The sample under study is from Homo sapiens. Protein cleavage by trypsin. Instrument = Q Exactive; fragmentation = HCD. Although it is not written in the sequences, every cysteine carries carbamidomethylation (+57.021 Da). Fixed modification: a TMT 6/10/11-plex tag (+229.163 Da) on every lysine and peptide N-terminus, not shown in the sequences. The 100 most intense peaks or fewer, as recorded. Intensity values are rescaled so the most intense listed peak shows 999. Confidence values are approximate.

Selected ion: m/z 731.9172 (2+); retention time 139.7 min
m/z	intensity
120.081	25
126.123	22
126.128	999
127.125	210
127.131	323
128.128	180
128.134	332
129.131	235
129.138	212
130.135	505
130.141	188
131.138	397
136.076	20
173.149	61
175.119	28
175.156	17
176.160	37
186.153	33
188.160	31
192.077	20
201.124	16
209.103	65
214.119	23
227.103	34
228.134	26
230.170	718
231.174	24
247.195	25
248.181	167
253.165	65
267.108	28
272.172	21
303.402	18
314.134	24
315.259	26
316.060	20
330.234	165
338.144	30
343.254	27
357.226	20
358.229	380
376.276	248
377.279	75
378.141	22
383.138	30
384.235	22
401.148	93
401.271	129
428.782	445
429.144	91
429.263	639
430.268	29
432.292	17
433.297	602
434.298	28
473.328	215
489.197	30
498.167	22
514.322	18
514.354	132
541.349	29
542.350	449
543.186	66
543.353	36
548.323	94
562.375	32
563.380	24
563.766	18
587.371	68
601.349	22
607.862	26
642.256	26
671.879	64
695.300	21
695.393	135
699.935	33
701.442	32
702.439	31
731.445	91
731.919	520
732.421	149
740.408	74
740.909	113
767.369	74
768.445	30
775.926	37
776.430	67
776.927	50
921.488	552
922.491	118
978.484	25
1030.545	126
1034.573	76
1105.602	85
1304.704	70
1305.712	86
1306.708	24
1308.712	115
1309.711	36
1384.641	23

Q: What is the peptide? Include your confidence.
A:
  QALPEFDGK - very strong, 99%

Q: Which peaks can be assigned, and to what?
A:
- 120.081: F immonium
- 126.123: tag reporter
- 126.128: tag reporter
- 127.125: tag reporter
- 127.131: tag reporter
- 128.128: tag reporter
- 128.134: tag reporter
- 129.131: tag reporter
- 129.138: tag reporter
- 130.135: tag reporter
- 130.141: tag reporter
- 131.138: tag reporter
- 227.103: int PE
- 230.170: intact tag
- 231.174: intact tag iso1
- 330.234: a1
- 358.229: b1
- 376.276: y1
- 377.279: y1 iso1
- 401.271: a2
- 429.263: b2
- 430.268: b2 iso1
- 433.297: y2
- 434.298: y2 iso1
- 489.197: int PEFD
- 514.354: a3
- 542.350: b3
- 543.353: b3 iso1
- 548.323: y3
- 695.393: y4
- 731.919: precursor++
- 732.421: precursor++ iso1
- 768.445: b5
- 921.488: y6
- 922.491: y6 iso1
- 1030.545: b7
- 1034.573: y7
- 1105.602: y8

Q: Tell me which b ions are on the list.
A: b1, b2, b3, b5 and b7.

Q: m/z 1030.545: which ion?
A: m/z 1030.545 = b7; the first 7 residues (QALPEFD), charge 1+.